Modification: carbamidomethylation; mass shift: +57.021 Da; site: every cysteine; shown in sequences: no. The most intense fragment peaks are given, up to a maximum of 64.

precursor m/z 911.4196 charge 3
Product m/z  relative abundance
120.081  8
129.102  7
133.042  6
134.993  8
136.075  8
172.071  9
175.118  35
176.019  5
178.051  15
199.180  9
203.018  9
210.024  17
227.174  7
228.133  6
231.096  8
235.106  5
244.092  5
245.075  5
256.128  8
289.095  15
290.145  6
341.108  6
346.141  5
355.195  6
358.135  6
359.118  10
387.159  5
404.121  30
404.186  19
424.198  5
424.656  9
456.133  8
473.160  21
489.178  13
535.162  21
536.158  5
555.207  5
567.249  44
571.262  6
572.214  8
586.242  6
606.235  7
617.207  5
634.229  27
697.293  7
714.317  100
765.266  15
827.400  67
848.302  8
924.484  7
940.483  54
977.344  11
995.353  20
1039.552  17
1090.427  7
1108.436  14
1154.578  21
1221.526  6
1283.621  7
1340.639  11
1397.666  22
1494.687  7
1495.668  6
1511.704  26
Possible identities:
  CQDMVMTELINGGEDVLIFYNDR, probability 99%
Modifications: only the fixed ones | Elemental formula: C116H182N30O40S3 | Mass error: +2.9 ppm | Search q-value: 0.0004 | Species: Mus musculus | Precursor neutral mass: 2731.237 Da | Residues whose order the peaks leave open: C1-Q2, T7-E8
Ion assignments: 175.12 is y1+ | 290.15 is y2+ | 404.19 is y3+ | 567.25 is y4+ | 714.32 is y5+ | 827.40 is y6+ | 940.48 is y7+ | 1039.55 is y8+ | 1154.58 is y9+ | 1283.62 is y10+ | 1340.64 is y11+ | 1397.67 is y12+ | 1511.70 is y13+ | 289.10 is b2+ | 404.12 is b3+ | 535.16 is b4+ | 634.23 is b5+ | 765.27 is b6+ | 995.35 is b8+ | 1108.44 is b9+ | 1221.53 is b10+ | 387.16 is y3-NH3+ | 697.29 is y5-NH3+ | 1494.69 is y13-NH3+ | 617.21 is b5-NH3+ | 848.30 is b7-H2O+ | 977.34 is b8-H2O+ | 1090.43 is b9-H2O+ | 133.04 is a1+ | 606.24 is a5+ | 172.07 is internal NG | 199.18 is internal LI-CO | 227.17 is internal LI | 228.13 is internal IN | 231.10 is internal TE | 244.09 is internal QD | 245.08 is internal ED | 346.14 is internal DMV | 358.14 is internal NGGE | 359.12 is internal GGED | 120.08 is F immonium | 136.08 is Y immonium

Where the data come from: In terms of species, the sample is from Mus musculus. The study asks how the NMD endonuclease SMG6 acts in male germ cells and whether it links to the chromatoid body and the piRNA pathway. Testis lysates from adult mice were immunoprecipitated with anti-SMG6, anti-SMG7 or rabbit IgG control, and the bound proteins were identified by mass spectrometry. Sample conditions: material: testis lysate; treatment: immunoprecipitation with anti-SMG7. Protein cleavage by trypsin. The measurements used LTQ Orbitrap Elite as the mass spectrometer and HCD for fragmentation.